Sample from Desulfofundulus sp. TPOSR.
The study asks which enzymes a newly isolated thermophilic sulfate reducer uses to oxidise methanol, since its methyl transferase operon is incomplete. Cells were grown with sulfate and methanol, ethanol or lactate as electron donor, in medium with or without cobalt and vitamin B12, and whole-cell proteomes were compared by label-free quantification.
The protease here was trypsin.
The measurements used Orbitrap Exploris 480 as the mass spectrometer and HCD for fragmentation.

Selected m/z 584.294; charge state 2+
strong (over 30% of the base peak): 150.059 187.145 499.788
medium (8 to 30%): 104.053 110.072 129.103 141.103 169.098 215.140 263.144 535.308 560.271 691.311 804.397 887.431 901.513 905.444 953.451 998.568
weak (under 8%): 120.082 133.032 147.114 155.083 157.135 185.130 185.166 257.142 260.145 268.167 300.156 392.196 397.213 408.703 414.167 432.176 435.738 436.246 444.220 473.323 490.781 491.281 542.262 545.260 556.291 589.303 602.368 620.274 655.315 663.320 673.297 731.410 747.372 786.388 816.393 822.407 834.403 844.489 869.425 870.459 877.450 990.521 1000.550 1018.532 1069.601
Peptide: TIMKDTGSALM
Confidence: very high
Mods: none
Calculated mass: 1166.5675 Da
Bonds covered: 7 of 10
Source protein: Cell division protein FtsZ (ftsZ, A0A1M6CE60)
Location: 216-226
Termini: one end was not made by the enzyme
Annotation: 104.053 is imm M; 150.059 is y1+; 187.145 is a2+; 215.140 is b2+; 263.144 is y2+; 408.703 is b8-H2O++; 444.220 is b9-H2O++; 589.303 is b5+; 747.372 is b7+; 804.397 is y8-H2O+; 816.393 is b8-H2O+; 822.407 is y8+; 834.403 is b8+; 877.450 is a9+; 887.431 is b9-H2O+; 905.444 is b9+; 953.451 is y9+; 1018.532 is b10+